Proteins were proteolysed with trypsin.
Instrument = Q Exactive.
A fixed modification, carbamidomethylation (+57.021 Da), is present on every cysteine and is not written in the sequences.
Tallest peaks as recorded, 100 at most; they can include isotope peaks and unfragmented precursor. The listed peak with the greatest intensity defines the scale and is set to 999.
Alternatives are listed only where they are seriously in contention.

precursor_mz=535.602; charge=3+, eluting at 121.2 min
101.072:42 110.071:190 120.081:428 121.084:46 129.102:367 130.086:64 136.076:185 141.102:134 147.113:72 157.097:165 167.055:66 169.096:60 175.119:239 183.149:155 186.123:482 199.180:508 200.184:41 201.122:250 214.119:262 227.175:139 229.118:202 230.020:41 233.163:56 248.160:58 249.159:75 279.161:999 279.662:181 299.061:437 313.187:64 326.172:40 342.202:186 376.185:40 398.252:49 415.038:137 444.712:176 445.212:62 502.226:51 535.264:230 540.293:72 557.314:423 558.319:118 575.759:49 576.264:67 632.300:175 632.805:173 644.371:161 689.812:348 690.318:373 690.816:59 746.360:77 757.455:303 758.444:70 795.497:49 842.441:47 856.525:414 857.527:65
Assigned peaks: y1 +R at 175.119 | y4 +PRE at 557.314 | y4^2 at 279.161 | y7^2 +SED at 444.712 | y8^2 +D at 502.226 | y9^2 +F at 575.759 | y10^2 +L at 632.300 | y11^2 +D at 689.812 | y12^2 +L at 746.360 | b2 +LL at 227.175 | b3 +D at 342.202 | y4-17 at 540.293 | a2 at 199.180 | int. LD-28 at 201.122 | int. LD at 229.118 | int. DLF at 376.185 | imm(F) at 120.081 | imm(F) iso1 at 121.084 | a2 iso1 at 200.184 | y4^2 iso1 at 279.662 | y7^2 iso1 at 445.212 | y4 iso1 at 558.319 | y9^2 iso1 at 576.264 | y10^2 iso1 at 632.805 | y11^2 iso1 at 690.318 | y11^2 iso2 at 690.816
First choice: LLDLFDSEDPRER (0.75); alternatively LLDIFDSEDPRER (0.20)